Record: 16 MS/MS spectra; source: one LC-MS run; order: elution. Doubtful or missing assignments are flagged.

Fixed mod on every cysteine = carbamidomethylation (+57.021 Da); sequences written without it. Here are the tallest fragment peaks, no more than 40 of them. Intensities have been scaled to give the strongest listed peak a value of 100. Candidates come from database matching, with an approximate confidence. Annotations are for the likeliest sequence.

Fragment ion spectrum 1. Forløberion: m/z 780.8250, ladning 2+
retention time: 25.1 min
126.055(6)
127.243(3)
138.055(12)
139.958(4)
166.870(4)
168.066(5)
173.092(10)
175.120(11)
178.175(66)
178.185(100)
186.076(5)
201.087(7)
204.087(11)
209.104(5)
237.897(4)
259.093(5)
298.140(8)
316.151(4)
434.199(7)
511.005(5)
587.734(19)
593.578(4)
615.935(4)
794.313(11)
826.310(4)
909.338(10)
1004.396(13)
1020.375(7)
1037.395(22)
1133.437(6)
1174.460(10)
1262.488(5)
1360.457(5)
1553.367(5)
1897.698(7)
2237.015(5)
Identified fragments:
* 1037.395 = y8
* 587.734 = y9^2
* 794.313 = y6
* 175.120 = y1
* 1174.460 = y9
* 909.338 = y7
* 298.140 = b3-18
* 1020.375 = y8-17
* 316.151 = b3
Leading candidate: DSLAHQDTCENDR
Probability correct: 99%
Error: +5.4 ppm
Species: Mus musculus

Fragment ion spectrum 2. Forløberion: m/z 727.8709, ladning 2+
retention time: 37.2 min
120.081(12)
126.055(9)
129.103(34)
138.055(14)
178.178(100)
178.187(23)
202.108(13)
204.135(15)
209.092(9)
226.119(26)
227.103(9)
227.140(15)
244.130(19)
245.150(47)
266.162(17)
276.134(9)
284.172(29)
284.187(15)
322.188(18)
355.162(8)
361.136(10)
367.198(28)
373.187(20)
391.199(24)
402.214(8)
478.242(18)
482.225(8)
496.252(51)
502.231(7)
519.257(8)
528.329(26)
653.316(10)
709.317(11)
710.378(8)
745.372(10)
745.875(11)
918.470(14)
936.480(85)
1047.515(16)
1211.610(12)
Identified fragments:
* 936.480 = y8
* 496.252 = y4
* 129.103 = y1-18
* 284.172 = y2
* 226.119 = b2-18
* 391.199 = b3
* 373.187 = b3-18
* 244.130 = b2
* 478.242 = y4-18
* 266.162 = y2-18
* 1047.515 = y9-17
* 918.470 = y8-18
* 120.081 = imm. F
* 1211.610 = y10
* 653.316 = PETLPD internal
* 276.134 = FQ internal
* 227.103 = b2-17
* 519.257 = b4
* 710.378 = y6
* 355.162 = QPE internal
* 502.231 = b4-17
Leading candidate: DKFQPETLPDHK
Probability correct: 99%
Error: +4.9 ppm
Species: Bos taurus

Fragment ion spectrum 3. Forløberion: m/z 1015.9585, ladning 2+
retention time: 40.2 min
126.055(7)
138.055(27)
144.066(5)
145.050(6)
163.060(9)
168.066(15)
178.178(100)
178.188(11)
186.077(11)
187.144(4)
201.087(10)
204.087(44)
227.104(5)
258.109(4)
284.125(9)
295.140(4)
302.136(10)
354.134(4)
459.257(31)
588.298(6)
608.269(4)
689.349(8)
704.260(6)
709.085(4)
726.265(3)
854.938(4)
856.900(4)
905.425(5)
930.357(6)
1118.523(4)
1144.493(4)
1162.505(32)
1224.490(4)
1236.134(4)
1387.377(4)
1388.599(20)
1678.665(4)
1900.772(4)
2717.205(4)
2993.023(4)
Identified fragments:
* 1162.505 = y10
* 459.257 = y4
* 1388.599 = y12
* 302.136 = b3
* 201.087 = b2
* 284.125 = b3-18
* 689.349 = y6
* 588.298 = y5
* 704.260 = PCSETE internal
* 905.425 = y8
* 1144.493 = y10-18
Leading candidate: AETLGGNPEPCSETEPSQK
Probability correct: 90%
Error: +6.2 ppm
Species: Mus musculus

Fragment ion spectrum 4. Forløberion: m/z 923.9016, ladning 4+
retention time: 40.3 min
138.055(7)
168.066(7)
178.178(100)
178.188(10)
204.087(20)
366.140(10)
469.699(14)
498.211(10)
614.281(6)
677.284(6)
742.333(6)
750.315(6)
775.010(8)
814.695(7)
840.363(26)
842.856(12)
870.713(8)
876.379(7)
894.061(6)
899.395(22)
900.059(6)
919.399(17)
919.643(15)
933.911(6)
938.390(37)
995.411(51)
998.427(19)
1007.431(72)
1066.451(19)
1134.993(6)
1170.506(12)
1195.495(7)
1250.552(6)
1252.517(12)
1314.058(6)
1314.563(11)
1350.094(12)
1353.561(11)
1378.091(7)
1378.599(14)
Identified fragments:
* 1007.431 = b20^2
* 995.411 = y10
* 938.390 = y9
* 840.363 = y18^2
* 899.395 = b18^2
* 998.427 = b20-18^2
* 1066.451 = y11
* 919.399 = precursor-18^4
* 919.643 = precursor-17^4
* 1378.599 = b29^2 iso1
* 469.699 = y9^2
* 1252.517 = y13
* 842.856 = b17^2
* 1170.506 = b24^2
* 1314.563 = b27^2 iso1
* 1353.561 = y14
* 498.211 = y10^2
* 876.379 = b27^3
* 1195.495 = y12
* 1378.091 = b29^2
* 933.911 = b19-18^2
* 1134.993 = b23^2
* 750.315 = b15^2
* 1314.058 = b27^2
* 677.284 = y14^2
* 900.059 = b28^3
Leading candidate: GHTGFSSNSEHGTEAGQISEPGTATGEAGPSCSSASDK
Probability correct: 90%
Error: +5.6 ppm
Species: Mus musculus

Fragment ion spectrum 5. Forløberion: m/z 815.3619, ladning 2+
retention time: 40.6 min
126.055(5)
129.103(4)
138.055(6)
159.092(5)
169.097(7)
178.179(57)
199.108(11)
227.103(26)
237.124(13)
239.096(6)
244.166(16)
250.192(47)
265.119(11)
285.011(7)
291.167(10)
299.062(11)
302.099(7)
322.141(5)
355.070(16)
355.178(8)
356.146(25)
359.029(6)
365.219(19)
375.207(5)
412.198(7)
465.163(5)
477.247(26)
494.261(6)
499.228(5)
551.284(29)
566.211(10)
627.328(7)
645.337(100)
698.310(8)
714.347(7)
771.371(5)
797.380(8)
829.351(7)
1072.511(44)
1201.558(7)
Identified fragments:
* 1072.511 = y10
* 244.166 = y2
* 1201.558 = y11
* 375.207 = y3
* 129.103 = y1-18
Leading candidate: DSPEEPSAENQAMPK
Probability correct: 90%
Error: +6.4 ppm
Species: Mus musculus

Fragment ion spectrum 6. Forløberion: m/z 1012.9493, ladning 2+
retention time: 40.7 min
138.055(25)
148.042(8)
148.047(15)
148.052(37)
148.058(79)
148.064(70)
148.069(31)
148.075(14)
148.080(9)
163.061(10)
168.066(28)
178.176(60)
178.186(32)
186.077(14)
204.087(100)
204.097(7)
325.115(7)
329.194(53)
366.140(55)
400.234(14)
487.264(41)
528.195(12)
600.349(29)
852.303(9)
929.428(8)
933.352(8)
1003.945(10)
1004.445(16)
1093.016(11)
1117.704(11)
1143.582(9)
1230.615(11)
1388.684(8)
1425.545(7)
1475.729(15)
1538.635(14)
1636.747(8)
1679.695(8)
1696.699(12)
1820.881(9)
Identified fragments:
* 329.194 = y3
* 487.264 = y5
* 600.349 = y6
* 1004.445 = precursor-18^2 iso1
* 1475.729 = y16
* 400.234 = y4
* 1538.635 = b16
* 1696.699 = b18
* 1230.615 = y13
* 1003.945 = precursor-18^2
* 1143.582 = y12
* 1388.684 = y15
* 1425.545 = b15
Leading candidate: ACSACSGTSGDNSAVISAPGR
Probability correct: 90%
Error: +7.5 ppm
Species: Mus musculus

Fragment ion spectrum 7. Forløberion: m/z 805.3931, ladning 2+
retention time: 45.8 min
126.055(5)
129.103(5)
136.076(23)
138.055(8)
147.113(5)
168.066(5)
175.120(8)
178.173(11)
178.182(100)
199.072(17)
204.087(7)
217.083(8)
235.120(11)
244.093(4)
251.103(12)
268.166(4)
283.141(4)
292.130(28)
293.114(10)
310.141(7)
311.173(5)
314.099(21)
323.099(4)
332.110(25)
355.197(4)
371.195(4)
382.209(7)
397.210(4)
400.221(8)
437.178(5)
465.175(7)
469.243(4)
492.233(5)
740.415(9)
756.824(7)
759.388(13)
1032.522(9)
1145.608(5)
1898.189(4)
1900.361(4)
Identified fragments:
* 759.388 = y7
* 1032.522 = y10
* 465.175 = b4
* 1145.608 = y11
* 147.113 = y1
* 129.103 = y1-18
* 437.178 = a4
* 492.233 = y4
* 371.195 = y7-18^2
Leading candidate: DDPHLSSVPAVESEK
Probability correct: 90%
Error: +5.3 ppm
Species: Mus musculus

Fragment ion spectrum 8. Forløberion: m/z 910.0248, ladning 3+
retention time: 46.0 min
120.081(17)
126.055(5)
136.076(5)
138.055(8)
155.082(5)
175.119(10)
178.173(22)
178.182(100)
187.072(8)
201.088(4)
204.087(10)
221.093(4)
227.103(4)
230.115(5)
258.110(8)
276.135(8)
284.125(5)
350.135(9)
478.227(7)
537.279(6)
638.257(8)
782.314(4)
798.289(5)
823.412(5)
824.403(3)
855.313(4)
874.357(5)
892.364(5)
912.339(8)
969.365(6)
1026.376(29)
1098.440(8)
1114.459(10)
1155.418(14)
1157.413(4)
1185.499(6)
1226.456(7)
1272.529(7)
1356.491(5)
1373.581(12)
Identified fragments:
* 1026.376 = y10
* 120.081 = imm. F
* 1155.418 = y11
* 175.119 = y1
* 912.339 = y8
* 258.110 = AGE internal
* 1098.440 = b11
* 638.257 = y5
* 1226.456 = y12
* 478.227 = y4
* 798.289 = y6
* 155.082 = b2
* 284.125 = b3
* 855.313 = y7
Leading candidate: GPEGEQQDAGEFQEAEGGGGCCSSER
Probability correct: 99%
Error: +4.3 ppm
Species: Mus musculus

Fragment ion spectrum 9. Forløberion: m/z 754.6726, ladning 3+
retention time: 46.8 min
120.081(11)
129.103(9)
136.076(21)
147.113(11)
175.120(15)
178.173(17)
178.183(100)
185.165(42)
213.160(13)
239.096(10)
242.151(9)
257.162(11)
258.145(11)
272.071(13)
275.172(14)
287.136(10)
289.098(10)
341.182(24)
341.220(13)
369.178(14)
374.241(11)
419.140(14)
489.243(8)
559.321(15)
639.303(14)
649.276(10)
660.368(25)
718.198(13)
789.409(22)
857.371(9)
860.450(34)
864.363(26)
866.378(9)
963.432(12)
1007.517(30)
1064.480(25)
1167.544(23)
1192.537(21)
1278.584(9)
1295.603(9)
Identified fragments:
* 864.363 = y7
* 1064.480 = y9
* 341.182 = a4
* 136.076 = imm. Y
* 1192.537 = y10
* 175.120 = y1
* 369.178 = b4
* 963.432 = y8
* 258.145 = SGL internal
* 649.276 = y5
* 287.136 = GQT internal
* 857.371 = y15-17^2
* 489.243 = y4
Leading candidate: (pyro)-QSGLYDGQTHQTVTNCAQDR
Probability correct: 90%
Error: +8.5 ppm
Species: Mus musculus

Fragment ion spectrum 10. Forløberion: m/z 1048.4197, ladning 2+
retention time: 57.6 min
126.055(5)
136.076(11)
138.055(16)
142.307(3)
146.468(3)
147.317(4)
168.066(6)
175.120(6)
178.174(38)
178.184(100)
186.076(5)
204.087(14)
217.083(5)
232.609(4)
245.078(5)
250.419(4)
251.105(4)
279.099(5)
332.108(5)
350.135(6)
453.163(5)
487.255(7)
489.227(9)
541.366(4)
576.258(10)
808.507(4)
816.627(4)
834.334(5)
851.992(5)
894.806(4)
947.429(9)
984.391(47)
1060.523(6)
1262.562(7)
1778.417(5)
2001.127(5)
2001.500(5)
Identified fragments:
* 576.258 = y5
* 489.227 = y4
* 947.429 = y8
* 1262.562 = y11
* 1060.523 = y9
* 175.120 = y1
* 217.083 = a2
* 245.078 = b2
Leading candidate: EDESEDESDILEESPCGR
Probability correct: 90%
Error: +3.7 ppm

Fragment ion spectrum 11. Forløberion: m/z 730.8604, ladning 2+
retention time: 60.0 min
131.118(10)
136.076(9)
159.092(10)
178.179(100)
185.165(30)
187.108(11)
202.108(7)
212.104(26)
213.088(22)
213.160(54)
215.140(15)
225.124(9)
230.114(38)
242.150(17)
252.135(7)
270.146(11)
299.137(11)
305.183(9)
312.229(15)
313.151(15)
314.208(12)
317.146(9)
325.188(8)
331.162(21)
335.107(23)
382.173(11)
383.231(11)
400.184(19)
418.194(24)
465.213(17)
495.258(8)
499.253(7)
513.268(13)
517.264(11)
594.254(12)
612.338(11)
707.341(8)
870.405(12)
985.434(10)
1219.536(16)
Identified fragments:
* 465.213 = y4
* 1219.536 = y10
* 594.254 = y5
* 870.405 = y7
* 985.434 = y8
* 305.183 = y3
* 136.076 = imm. Y
* 707.341 = y6
Leading candidate: IKAYDYLECSAK
Probability correct: 90%
Error: +3.1 ppm
Species: Mus musculus

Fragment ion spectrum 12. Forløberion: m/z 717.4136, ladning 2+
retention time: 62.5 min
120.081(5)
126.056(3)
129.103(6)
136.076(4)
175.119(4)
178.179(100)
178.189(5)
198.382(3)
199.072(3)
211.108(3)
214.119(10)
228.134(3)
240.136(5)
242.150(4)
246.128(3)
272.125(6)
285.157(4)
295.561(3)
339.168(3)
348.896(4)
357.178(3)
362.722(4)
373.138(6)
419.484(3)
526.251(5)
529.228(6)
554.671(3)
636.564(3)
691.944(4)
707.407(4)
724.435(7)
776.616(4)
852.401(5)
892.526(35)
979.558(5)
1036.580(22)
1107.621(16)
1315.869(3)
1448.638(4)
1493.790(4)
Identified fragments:
* 892.526 = y8
* 1036.580 = y10
* 1107.621 = y11
* 214.119 = b3
* 724.435 = y6
* 979.558 = y9
* 175.119 = y1
* 707.407 = y6-17
* 242.150 = IAG internal
Leading candidate: GGVIAGSPAPPELIR
Probability correct: 99%
Error: +6.2 ppm

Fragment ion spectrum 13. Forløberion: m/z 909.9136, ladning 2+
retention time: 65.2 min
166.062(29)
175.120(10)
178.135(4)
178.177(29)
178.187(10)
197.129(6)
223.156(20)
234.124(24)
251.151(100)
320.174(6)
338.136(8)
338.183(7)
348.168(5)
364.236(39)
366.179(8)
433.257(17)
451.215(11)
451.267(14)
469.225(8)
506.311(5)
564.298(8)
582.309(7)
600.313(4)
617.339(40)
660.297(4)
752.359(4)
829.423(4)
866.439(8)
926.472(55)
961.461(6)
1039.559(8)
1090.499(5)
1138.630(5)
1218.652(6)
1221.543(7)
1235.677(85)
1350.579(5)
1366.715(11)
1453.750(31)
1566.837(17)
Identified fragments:
* 451.215 = b4-18
* 175.120 = y1
* 469.225 = b4
* 338.136 = b3-18
* 1221.543 = y11
* 961.461 = y9
* 1350.579 = y12
* 1090.499 = y10
* 660.297 = y6
Leading candidate: EPELEMESLTGSPEDR
Probability correct: 90%
Error: +7.5 ppm

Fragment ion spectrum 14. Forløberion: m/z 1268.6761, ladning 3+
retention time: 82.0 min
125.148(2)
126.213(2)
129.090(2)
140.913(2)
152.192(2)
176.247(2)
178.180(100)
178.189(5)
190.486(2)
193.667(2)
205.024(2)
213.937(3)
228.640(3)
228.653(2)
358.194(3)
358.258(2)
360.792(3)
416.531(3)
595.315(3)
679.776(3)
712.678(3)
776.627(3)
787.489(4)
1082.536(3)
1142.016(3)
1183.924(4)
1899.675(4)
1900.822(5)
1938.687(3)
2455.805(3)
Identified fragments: no ion series assigned
Leading candidate: no confident match

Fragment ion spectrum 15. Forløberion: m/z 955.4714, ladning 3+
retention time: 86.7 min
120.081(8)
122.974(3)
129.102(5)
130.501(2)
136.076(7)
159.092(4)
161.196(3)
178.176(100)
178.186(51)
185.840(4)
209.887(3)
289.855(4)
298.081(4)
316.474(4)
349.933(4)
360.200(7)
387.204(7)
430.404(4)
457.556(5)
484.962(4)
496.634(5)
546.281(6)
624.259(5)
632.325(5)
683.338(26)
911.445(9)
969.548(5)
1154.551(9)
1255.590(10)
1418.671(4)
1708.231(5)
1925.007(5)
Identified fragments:
* 683.338 = y5
* 1255.590 = y10
* 911.445 = y7
* 1154.551 = y9
* 120.081 = imm. F
* 360.200 = y3
* 136.076 = imm. Y
* 387.204 = b3-18
* 546.281 = y4
* 969.548 = b9
* 1418.671 = y11
* 159.092 = imm. W
Leading candidate: KFEPTGPLVNSEFYTGWLDHWGQR
Probability correct: 90%
Error: +7.2 ppm
Species: Bos taurus

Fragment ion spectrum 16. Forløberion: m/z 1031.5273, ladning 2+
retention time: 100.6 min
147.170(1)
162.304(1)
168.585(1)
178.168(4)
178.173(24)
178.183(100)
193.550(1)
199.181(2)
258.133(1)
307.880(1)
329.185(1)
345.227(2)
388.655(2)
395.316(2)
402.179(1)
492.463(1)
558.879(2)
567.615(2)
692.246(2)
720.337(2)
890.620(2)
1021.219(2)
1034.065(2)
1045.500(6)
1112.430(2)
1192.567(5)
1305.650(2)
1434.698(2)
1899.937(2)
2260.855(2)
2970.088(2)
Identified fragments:
* 1045.500 = y9
* 1192.567 = y10
* 720.337 = y6
* 1305.650 = y11
* 345.227 = y3
* 1434.698 = y12
* 199.181 = a2
Leading candidate: ILTNWEIFPLDMEDAVR
Probability correct: 90%
Error: +7.7 ppm
Species: Bos taurus

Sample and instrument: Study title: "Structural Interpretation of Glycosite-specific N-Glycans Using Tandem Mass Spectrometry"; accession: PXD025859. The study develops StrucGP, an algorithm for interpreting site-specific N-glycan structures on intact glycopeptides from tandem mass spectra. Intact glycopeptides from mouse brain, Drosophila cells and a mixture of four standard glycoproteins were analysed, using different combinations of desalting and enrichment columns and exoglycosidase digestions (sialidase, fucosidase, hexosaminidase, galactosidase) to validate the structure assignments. The sample: organism: Mus musculus; material: brain; treatment: fucosidase. Proteins were subjected to digestion with trypsin. For these measurements the instrument was Orbitrap Fusion Lumos and fragmentation was done by HCD.